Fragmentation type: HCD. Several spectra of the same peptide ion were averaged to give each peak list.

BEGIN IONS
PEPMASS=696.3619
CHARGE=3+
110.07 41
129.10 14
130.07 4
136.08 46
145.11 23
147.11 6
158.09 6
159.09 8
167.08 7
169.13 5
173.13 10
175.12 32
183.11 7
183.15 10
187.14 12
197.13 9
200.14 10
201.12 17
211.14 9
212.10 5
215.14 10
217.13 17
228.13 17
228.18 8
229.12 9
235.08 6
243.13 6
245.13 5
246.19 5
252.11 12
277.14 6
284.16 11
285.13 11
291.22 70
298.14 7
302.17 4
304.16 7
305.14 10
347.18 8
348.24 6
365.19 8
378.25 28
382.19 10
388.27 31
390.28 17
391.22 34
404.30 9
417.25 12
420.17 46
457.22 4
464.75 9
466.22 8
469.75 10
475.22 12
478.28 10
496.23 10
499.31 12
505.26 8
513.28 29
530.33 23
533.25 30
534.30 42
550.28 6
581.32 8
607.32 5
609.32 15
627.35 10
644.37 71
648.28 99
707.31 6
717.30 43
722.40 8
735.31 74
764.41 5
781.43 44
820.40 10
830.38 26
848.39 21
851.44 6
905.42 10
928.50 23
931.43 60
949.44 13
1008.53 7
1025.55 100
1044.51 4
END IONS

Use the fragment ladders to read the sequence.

For precursor m/z 696.3619 and charge 3+: neutral mass 2086.064 Da.

For the y series, read from the C-terminus and start from water plus a proton (19.018):
y1 175.12: +156.10 = R
y2 304.16: +129.04 = E
y3 417.25: +113.09 = L/I
y4 530.33: +113.08 = L/I
y5 644.37: +114.04 = N
y6 781.43: +137.06 = H
y7 928.50: +147.07 = F
y8 1025.55: +97.05 = P
End of the y ladder to MH+: 1061.52 = an open gap

b-ion ladder, read starting at the N-terminus, from a single proton (1.007):
b ion 305.14: +304.13 = possibly C + G, after taking off the terminal +144.10
b ion 420.17: +115.03 = D
b ion 533.25: +113.08 = L/I
b ion 648.28: +115.03 = D
b ion 735.31: +87.03 = S
b ion 848.39: +113.08 = L/I
b ion 949.44: +101.05 = T

Across the two ladders, b 949.44 to the complement of y 1025.55: 113.09 = L/I

Sequence with mass gaps: <gap 304.13>DLDSLTLPFHNLLER. Each L may be isoleucine.

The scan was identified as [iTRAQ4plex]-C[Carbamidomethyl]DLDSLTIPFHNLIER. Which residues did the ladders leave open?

- [iTRAQ4plex]-C[Carbamidomethyl]: calculated 304.133, observed 304.13
Total: 2086.064 Da calculated, 2086.064 Da from the precursor.

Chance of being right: 99%
Peaks accounted for: 1025.55 [y8], 648.28 [b4], 735.31 [b5], 644.37 [y5], 931.43 [b7-H2O], 420.17 [b2], 781.43 [y6], 717.30 [b5-H2O], 110.07 [imm(H)], 391.22 [y6++], 175.12 [y1], 533.25 [b3], 513.28 [y8++], 830.38 [b6-H2O], 145.11 [intact tag], 928.50 [y7], 530.33 [y4], 848.39 [b6], 228.13 [int NL], 217.13 [int PF-CO], 201.12 [int SL], 609.32 [int PFHNL], 949.44 [b7], 252.11 [int HN], 187.14 [int LT-CO], 417.25 [y3], 285.13 [int FH], 284.16 [int SLT-H2O], 478.28 [int HNLI], 305.14 [b1], 382.19 [int PFH], 496.23 [int PFHN], 173.13 [int SL-CO], 627.35 [y5-NH3], 200.14 [int NL-CO], 215.14 [int LT], 820.40 [a6], 183.15 [int IP-CO], 197.13 [int LT-H2O], 229.12 [int DL], 464.75 [y7++], 211.14 [int IP], 722.40 [int PFHNLI], 505.26 [a3], 365.19 [int HNL], 1008.53 [y8-NH3], 304.16 [y2], 183.11 [int SL-H2O], 277.14 [a1], 707.31 [a5], 243.13 [int IE], 158.09 [y1-NH3], 245.13 [int PF], 764.41 [y6-NH3], 1044.51 [b8-H2O], 302.17 [int SLT]